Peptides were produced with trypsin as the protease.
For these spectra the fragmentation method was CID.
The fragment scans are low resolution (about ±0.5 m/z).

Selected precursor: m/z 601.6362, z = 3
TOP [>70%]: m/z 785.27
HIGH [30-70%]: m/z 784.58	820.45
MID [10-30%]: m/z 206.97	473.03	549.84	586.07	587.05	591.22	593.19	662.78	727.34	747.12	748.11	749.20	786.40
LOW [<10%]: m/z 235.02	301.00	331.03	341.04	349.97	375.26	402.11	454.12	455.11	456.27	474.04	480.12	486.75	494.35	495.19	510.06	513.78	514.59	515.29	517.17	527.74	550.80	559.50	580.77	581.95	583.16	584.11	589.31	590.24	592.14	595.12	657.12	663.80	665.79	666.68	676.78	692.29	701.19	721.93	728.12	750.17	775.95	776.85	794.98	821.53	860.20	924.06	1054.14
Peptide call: unknown